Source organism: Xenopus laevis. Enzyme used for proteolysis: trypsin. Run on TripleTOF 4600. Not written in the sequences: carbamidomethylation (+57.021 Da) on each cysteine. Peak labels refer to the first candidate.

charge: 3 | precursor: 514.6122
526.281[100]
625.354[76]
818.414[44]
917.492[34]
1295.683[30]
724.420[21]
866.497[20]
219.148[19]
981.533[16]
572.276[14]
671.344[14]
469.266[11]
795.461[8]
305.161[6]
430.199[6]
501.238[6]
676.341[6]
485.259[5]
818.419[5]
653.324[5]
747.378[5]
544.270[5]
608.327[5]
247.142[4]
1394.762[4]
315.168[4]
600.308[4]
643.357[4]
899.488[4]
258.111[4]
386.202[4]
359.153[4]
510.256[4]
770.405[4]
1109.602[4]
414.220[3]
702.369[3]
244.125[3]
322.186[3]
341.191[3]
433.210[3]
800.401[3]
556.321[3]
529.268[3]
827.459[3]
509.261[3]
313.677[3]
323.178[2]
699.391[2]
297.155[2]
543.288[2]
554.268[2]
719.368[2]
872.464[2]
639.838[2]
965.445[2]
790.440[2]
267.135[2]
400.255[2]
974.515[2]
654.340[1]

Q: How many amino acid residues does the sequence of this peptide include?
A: Residue count: 14.

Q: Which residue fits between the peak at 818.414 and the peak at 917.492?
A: The separation is 99.078, consistent with valine (V) at residue mass 99.068.

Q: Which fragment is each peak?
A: 219.15 -> a2 | 247.14 -> b2 | 258.11 -> int(DAA) | 305.16 -> y2-NH3 | 315.17 -> int(ADK) | 322.19 -> y2 | 430.20 -> int(ADKD) | 433.21 -> b4 | 469.27 -> y3 | 509.26 -> y4-NH3 | 526.28 -> y4 | 543.29 -> b5-H2O | 544.27 -> b5-NH3 | 608.33 -> y5-NH3 | 625.35 -> y5 | 639.84 -> y12-NH3++ | 676.34 -> b6 | 724.42 -> y6 | 747.38 -> b7 | 795.46 -> y7 | 800.40 -> b8-H2O | 818.41 -> b8 | 866.50 -> y8 | 899.49 -> b9-H2O | 917.49 -> b9 | 981.53 -> y9 | 1109.60 -> y10 | 1295.68 -> y12 | 1394.76 -> y13

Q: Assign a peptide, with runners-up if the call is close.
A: FVADKDAAVVGFFR (99%)

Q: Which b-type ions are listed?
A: b2, b4, b6, b7, b8 and b9.

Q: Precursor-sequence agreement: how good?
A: +7.1 ppm, based on a calculated m/z of 514.6085.